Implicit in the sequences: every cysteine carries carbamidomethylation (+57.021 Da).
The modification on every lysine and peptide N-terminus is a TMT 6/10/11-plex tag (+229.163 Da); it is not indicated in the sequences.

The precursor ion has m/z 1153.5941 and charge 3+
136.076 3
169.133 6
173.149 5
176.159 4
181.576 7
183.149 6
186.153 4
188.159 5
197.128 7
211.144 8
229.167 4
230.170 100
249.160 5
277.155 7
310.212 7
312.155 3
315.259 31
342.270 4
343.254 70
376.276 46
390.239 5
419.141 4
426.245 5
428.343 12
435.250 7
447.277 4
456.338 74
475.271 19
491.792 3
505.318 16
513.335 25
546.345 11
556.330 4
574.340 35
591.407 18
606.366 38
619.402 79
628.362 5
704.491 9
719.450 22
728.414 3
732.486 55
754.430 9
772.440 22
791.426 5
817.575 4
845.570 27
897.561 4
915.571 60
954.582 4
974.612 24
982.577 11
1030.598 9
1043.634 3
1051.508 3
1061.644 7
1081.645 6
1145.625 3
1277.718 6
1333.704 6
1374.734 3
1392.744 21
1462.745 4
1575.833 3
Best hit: SGTVPTPLVVGLGAACELAQQEMEYDHK - fairly confident
Molecular formula: C145[13C]8H246N36[15N]2O48S2
Calculated monoisotopic mass: 3457.7627 Da
Error: -0.7 ppm
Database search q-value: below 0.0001
Protein match: Cysteine desulfurase (Nfs1, Q9Z1J3)
Species: Mus musculus
Residues the ladder does not order: S1-T3, P5-T6, P7-L8, V10-E22, M23-E24
Fragment annotation: 136.076 immonium Y, 230.170 cleaved tag, 376.276 y1, 447.277 a3, 475.271 b3, 513.335 y2, 546.345 a4, 556.330 b4-H2O, 574.340 b4, 628.362 y3, 754.430 b6-H2O, 772.440 b6, 791.426 y4, 954.582 a8, 982.577 b8, 1051.508 y6, 1081.645 b9
Another precursor seems to contribute: LLYLLESTDDPVITEK [z=2] - 456.338 b2, 505.318 y2, 606.366 y3, 619.402 b3, 719.450 y4, 732.486 b4, 845.570 b5, 915.571 y6, 974.612 b6, 1030.598 y7, 1061.644 b7, 1145.625 y8, 1277.718 b9, 1333.704 y10, 1392.744 b10, 1462.745 y11, 1575.833 y12

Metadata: Sample species: Mus musculus. Sample conditions: strain: C57BL/6J background; material: hippocampus; time: postnatal day 20; extract: total proteome (phospho-enrichment flow-through), high-pH reversed-phase fraction; tmt mix: 5 control and 5 Ndr1/2 double knockout hippocampi; fraction: high-pH fraction 4. Digested with trypsin. Run on Orbitrap Eclipse, fragmented with HCD.